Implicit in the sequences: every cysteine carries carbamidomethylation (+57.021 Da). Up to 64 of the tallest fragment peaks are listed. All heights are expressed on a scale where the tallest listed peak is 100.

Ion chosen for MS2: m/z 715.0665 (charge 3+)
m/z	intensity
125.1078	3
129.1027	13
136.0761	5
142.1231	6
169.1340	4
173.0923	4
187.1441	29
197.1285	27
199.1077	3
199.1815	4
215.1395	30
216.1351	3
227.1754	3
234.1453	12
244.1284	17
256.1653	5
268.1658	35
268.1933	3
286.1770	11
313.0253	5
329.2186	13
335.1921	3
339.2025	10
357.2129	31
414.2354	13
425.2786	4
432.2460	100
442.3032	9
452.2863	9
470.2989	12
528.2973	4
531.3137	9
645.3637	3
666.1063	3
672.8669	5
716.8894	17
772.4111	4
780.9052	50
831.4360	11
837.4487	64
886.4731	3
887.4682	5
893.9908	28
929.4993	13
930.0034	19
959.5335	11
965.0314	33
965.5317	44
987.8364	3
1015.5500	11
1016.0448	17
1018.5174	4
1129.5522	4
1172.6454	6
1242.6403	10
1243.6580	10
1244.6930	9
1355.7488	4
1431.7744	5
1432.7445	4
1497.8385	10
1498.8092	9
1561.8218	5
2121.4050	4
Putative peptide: LTAALLESTANVKQWKQ[Deamidated]QL, unlikely; else LTAALLESTANVKQ[Deamidated]WKQQL, unlikely; else LTAALLESTANVKQWKQQ[Deamidated]L, unlikely
These differ only in where the modification sits.
Protein match: Homer protein homolog 1 (HOMER1, Q86YM7)
Assigned peaks for the leading candidate: 173.0923 (TA internal) | 187.1441 (a2) | 197.1285 (b2-H2O) | 199.1815 (LL-CO internal) | 215.1395 (b2) | 227.1754 (LL internal) | 244.1284 (TAA internal) | 256.1653 (AAL internal) | 268.1658 (b3-H2O) | 286.1770 (b3) | 329.2186 (a4) | 339.2025 (b4-H2O) | 357.2129 (b4) | 442.3032 (a5) | 452.2863 (b5-H2O) | 470.2989 (b5) | 672.8669 (y11(2+)) | 780.9052 (y13(2+)) | 831.4360 (y6) | 837.4487 (y14(2+)) | 893.9908 (y15(2+)) | 929.4993 (y16(2+)) | 930.0034 (y16(2+) 13C) | 959.5335 (y7) | 965.0314 (y17(2+)) | 965.5317 (y17(2+) 13C) | 1015.5500 (y18(2+)) | 1016.0448 (y18(2+) 13C) | 1172.6454 (y9) | 1431.7744 (y12)

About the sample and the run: The biological material was derived from Homo sapiens. Fragment ions were generated by HCD.